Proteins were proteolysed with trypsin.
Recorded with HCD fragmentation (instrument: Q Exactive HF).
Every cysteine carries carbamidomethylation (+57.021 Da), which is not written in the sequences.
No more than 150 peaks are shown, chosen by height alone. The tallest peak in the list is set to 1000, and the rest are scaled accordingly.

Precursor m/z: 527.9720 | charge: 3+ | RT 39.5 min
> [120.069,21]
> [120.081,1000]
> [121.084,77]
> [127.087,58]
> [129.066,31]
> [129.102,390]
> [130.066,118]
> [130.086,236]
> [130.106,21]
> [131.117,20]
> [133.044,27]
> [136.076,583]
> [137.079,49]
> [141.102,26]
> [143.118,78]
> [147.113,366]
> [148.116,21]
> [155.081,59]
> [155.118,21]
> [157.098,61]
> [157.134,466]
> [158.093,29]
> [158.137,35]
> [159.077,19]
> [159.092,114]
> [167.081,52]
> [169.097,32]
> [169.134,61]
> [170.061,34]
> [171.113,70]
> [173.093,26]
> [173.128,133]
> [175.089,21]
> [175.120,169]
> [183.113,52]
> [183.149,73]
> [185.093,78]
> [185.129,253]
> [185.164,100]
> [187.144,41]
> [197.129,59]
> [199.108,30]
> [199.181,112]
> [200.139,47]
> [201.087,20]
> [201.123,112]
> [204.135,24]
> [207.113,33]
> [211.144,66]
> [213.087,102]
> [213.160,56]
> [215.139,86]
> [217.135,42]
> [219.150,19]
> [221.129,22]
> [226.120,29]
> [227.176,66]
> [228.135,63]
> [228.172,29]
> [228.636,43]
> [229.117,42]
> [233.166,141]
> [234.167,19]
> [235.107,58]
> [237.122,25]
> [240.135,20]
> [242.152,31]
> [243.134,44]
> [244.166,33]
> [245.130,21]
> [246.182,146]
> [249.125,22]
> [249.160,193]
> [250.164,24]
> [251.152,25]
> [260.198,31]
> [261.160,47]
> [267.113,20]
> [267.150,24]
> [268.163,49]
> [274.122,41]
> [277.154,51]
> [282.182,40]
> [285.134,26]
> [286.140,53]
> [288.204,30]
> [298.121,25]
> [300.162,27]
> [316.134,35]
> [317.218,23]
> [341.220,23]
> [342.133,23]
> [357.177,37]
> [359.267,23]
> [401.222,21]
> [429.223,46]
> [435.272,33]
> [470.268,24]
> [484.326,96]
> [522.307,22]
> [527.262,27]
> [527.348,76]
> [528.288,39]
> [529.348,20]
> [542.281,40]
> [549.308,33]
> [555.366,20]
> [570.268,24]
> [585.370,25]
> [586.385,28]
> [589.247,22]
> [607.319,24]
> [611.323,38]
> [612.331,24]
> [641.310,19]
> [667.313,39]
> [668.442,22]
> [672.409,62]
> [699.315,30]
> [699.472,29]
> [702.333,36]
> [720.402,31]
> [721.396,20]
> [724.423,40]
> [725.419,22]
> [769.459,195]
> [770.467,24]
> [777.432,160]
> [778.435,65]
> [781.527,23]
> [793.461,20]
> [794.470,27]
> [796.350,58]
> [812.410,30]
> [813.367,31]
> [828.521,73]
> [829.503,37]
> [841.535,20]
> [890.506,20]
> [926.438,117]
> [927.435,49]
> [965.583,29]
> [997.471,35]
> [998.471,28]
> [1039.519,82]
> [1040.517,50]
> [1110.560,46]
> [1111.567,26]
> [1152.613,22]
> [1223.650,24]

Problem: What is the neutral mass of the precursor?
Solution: Applying (m/z − 1.00728) × 3 yields 1580.894 Da.

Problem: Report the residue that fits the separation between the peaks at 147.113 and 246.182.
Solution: The interval measures 99.069 and matches valine (V), residue mass 99.068.

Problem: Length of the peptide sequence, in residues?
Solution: 14 amino acid residues.

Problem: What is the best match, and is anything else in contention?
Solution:
#1 LALGDFHELNIIVK (99%)

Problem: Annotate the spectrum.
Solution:
F immonium: 120.08
a2: 157.13
y1-18: 129.10
y1: 147.11
b2: 185.13
y1-17: 130.09
y2: 246.18
F immonium 13C: 121.08
y7: 828.52
internal LGD: 286.14
b10: 1110.56
internal ELN: 357.18
a2 13C: 158.14
internal ALG: 242.15
y2-18: 228.17
y6: 699.47
y8: 965.58
internal FHEL: 527.26
b10 13C: 1111.57
b11: 1223.65
internal LNI: 341.22
y3: 359.27
y1-18 13C: 130.11
y1 13C: 148.12

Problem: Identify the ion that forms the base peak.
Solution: The peak at m/z 120.081 is F immonium: the immonium ion of phenylalanine.

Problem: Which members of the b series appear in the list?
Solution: b2, b10 and b11.